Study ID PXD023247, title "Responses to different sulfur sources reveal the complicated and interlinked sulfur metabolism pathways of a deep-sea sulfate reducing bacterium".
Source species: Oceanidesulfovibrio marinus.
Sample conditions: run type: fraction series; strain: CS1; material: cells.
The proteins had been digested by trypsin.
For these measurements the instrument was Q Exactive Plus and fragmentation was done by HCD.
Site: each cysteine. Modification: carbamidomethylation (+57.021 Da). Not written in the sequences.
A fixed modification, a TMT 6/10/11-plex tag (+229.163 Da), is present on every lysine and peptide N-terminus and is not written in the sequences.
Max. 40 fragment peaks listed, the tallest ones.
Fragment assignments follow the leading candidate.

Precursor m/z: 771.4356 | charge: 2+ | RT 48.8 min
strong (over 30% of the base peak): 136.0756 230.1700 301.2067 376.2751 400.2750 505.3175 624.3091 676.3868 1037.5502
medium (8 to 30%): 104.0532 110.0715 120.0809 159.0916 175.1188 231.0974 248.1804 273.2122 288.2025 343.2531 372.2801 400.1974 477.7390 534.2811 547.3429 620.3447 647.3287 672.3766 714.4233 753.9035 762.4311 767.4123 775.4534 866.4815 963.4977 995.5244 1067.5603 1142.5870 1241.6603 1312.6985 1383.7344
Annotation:
  376.2751 y1 +K
  505.3175 y2 +E
  620.3447 y3 +D
  767.4123 y4 +F
  866.4815 y5 +V
  995.5244 y6 +E
  1142.5870 y7 +F
  1241.6603 y8 +V
  301.2067 b1 +A
  400.2750 b2 +V
  547.3429 b3 +F
  676.3868 b4 +E
  775.4534 b5 +V
  1037.5502 b7 +FD
  273.2122 a1
  372.2801 a2
  762.4311 precursor-H2O^2
  120.0809 imm. F
  230.1700 tag ion
What it could be:
- AVFEVFDEK: 99%
Molecular formula: C67[13C]8H114N12[15N]2O20
Calculated monoisotopic mass: 1540.8543 Da
Share of listed intensity explained: 65%
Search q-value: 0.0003
Cleavage: one end was not made by the enzyme